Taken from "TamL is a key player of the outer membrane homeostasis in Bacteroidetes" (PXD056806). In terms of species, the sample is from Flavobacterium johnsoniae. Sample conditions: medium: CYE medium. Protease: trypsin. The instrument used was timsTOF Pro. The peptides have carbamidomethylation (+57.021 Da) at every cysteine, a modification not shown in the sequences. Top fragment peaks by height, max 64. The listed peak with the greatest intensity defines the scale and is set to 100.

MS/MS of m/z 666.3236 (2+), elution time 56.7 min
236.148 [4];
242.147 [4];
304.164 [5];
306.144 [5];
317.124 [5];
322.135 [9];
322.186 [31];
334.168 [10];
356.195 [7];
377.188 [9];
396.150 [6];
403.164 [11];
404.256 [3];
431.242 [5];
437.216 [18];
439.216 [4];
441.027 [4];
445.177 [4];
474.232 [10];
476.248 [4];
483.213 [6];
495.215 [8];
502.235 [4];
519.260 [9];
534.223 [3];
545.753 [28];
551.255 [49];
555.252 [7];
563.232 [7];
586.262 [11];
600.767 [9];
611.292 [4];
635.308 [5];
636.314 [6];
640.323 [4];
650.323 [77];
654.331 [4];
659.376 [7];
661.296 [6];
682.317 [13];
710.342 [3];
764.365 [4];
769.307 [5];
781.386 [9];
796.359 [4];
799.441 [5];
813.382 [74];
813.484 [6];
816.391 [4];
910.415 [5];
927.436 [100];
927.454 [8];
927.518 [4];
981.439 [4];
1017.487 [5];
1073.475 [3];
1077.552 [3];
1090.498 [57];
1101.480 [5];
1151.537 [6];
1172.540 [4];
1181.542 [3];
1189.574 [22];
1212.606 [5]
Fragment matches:
322.186 → y2
437.216 → y3
551.255 → y4
650.323 → y5
813.382 → y6
927.436 → y7
1090.498 → y8
545.753 → y8^2
1189.574 → y9
242.147 → b3
519.260 → b5
682.317 → b6
781.386 → b7
534.223 → y4-NH3
796.359 → y6-NH3
910.415 → y7-NH3
1073.475 → y8-NH3
1172.540 → y9-NH3
502.235 → b5-NH3
764.365 → b7-NH3
Putative peptide: AAVYNYVNDFR (secure, 99%)
Mods: none | Elemental formula: C61H86N16O18 | Error: +1.5 ppm | Explained intensity: 67% | Backbone bonds with an ion: 8 of 10 | Protein match: Polyketide cyclase / dehydrase and lipid transport (SAMN05444388_102329, A0A1M5J055) | Species: Flavobacterium johnsoniae | Neutral mass: 1330.633 Da | Stretches of unproven order: F10-R11